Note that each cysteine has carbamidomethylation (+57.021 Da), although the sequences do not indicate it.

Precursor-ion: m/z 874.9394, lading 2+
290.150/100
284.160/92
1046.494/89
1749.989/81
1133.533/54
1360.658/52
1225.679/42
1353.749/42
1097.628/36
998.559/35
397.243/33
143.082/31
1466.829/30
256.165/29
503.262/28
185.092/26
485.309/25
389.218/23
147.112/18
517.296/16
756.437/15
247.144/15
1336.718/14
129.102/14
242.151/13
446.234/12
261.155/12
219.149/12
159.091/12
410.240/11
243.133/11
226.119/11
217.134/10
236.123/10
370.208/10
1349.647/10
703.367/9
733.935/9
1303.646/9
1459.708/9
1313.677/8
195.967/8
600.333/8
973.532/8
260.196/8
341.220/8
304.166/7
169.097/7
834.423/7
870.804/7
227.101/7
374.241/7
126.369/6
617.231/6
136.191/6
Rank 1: (carb)-VFVGGLSPDTSEEQIK (highly likely, 85%) / another sequence or form (less likely, 15%)
Modified residues: carbamylation on the N-terminus; Intensity explained: 40%; Bonds covered: 11 of 15; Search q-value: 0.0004; Precursor neutral mass: 1747.864 Da
What each peak is:
290.150: b2
1046.494: y9
1133.533: y10
1360.658: y13
143.082: b1
503.262: b5
389.218: b3
147.112: y1
517.296: y4
129.102: y1-H2O
446.234: b4
703.367: b7
1303.646: y12
1459.708: y14
260.196: y2
304.166: internal FVG
834.423: y7

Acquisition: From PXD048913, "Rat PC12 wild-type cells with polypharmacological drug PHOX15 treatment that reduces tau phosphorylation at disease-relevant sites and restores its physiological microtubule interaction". Derived from Rattus norvegicus. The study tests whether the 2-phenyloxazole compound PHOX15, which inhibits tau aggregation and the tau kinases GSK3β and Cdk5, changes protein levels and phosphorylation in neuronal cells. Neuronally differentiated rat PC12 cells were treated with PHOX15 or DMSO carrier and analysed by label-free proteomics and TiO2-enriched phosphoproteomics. Digestion protease: trypsin. MS instrument: Q Exactive.